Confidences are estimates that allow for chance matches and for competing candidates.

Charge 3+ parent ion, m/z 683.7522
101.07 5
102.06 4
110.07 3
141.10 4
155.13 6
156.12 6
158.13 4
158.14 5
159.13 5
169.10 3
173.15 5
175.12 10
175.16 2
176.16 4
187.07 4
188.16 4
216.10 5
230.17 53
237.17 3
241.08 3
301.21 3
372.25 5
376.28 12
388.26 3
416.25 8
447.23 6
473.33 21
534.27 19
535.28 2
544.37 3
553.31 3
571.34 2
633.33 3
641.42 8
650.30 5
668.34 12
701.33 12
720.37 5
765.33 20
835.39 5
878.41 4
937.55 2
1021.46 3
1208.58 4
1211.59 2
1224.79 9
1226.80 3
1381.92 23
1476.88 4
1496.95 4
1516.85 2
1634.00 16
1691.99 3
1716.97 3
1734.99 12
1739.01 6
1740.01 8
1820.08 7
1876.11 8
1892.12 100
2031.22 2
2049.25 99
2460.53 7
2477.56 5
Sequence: (tmt)-WHDK(tmt)QYK(tmt)K(tmt)
Confidence: 90%
Modifications: a TMT 6/10/11-plex tag on the N-terminus, a TMT 6/10/11-plex tag on K4, a TMT 6/10/11-plex tag on K7 and a TMT 6/10/11-plex tag on K8 | Chemical formula: C85[13C]16H157N19[15N]4O21 | Theoretical neutral mass: 2048.2343 Da | Precursor error: +0.3 ppm | Intensity explained: 38% | Cleavages seen: 4 of 7 | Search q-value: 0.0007 | From protein: Small ribosomal subunit protein uS12 (RPS23, P62266) | Species: Homo sapiens | Observed mass: 2048.235 Da
Matched peaks: 101.07: imm Q; 110.07: imm H; 230.17: whole tag; 376.28: y1; 388.26: a1; 416.25: b1; 553.31: b2; 668.34: b3; 1381.92: y5; 1496.95: y6; 1634.00: y7; 2049.25: prec

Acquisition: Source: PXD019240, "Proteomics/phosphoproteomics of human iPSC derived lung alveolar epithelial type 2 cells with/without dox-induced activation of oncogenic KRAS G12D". Sample: Homo sapiens. Conditions of this sample: strain: iPSC line with NKX2-1 GFP and SFTPC tdTomato reporters; material: iPSC-derived alveolar epithelial type 2 cells; genotype: doxycycline-inducible KRAS G12D in AAVS1; extract: whole proteome; tmt mix: doxycycline vs vehicle. Enzyme: trypsin. Measured on Q Exactive HF-X. Multiply charged fragments may be listed at their singly charged m/z, since the data were charge-deconvoluted.